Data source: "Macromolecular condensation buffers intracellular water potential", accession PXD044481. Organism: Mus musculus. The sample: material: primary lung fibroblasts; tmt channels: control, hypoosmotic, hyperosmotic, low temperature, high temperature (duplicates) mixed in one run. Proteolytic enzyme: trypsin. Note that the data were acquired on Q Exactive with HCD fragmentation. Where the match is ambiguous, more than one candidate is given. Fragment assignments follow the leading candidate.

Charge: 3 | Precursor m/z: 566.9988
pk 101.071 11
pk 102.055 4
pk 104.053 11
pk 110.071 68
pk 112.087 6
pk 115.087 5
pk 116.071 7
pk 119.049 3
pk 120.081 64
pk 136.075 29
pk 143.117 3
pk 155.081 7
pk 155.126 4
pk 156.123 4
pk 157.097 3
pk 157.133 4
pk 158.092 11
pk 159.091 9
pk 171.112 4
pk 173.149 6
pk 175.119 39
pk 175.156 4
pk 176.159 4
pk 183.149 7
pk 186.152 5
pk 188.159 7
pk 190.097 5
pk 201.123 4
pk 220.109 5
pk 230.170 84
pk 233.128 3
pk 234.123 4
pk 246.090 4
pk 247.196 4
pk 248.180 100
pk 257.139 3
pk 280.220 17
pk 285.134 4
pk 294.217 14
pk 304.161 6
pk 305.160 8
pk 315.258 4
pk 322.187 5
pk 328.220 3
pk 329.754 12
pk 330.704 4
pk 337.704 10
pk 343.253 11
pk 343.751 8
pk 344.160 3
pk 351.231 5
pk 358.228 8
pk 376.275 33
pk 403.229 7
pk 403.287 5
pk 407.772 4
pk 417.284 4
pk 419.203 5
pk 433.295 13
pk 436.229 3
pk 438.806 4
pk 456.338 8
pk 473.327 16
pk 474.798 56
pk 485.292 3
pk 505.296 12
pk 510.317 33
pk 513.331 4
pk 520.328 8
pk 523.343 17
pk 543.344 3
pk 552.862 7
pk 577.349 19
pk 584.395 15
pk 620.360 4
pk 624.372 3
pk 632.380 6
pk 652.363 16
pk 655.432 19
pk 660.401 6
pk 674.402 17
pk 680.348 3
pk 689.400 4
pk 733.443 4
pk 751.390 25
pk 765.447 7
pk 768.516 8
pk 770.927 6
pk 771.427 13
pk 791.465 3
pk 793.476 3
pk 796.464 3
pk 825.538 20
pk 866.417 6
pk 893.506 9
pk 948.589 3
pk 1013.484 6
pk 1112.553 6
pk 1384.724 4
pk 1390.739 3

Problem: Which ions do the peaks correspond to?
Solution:
ion	m/z
y1	175.119
y2	322.187
y3	436.229
y5	680.348
y6	751.390
y7	866.417
y8	1013.484
y9	1112.553
b1²⁺	294.217
b2²⁺	343.751
b3²⁺	417.284
b4	948.589
b4²⁺	474.798
b5²⁺	510.317
b7²⁺	632.380
b8²⁺	689.400
y1-NH3	158.092
y2-NH3	305.160
y3-NH3	419.203
immonium M	104.053
immonium R-NH3	112.087
immonium F	120.081
tag ion	230.170

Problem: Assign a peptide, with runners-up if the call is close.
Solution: [TMT6plex]-K[TMT6plex]VFDAIMNFR
Match probability: 0.99

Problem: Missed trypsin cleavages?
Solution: 1; cleavage was missed after K1.

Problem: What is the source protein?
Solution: Elongation factor 2 (Eef2, P58252), residues 299 to 308.

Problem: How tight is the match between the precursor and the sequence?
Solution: The calculated value is m/z 566.9970, and the resulting error is +3.1 ppm.

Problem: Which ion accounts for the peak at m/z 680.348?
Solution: m/z 680.348, ion y5, the last 5 residues (IMNFR), charge 1+.